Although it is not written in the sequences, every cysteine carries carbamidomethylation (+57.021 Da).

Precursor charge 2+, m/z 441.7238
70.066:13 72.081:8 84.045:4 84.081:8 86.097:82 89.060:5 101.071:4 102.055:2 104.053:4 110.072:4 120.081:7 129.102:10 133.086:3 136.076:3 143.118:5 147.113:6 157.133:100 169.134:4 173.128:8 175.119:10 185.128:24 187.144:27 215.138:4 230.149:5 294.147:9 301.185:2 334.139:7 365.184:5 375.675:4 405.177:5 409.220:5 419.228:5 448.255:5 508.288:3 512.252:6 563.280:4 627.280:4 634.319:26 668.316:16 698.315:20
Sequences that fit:
* AIADFAM[Oxidation]K (99%)
Modified residues: oxidation on M7; Molecular formula: C39H63N9O12S; Matched intensity: 71%; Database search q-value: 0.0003; Residues the ladder does not order: A1-I2
Fragment matches: {"84.081": "Imm-K-NH3", "86.097": "Imm-L/I", "104.053": "Imm-M", "120.081": "Imm-F", "129.102": "y1-H2O", "147.113": "y1", "157.133": "a2", "185.128": "b2", "230.149": "y2-CH4SO", "294.147": "y2", "301.185": "y3-CH4SO", "334.139": "internal ADF", "365.184": "y3", "405.177": "internal ADFA", "448.255": "y4-CH4SO", "512.252": "y4", "563.280": "y5-CH4SO", "627.280": "y5", "634.319": "y6-CH4SO", "698.315": "y6"}

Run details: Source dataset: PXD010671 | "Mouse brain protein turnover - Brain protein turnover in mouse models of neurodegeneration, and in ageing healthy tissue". Sample: Mus musculus. Conditions of this sample: medium: heavy lysine (13C6-lysine) diet. Cleaved with trypsin. Instrument = Q Exactive; fragmentation = HCD.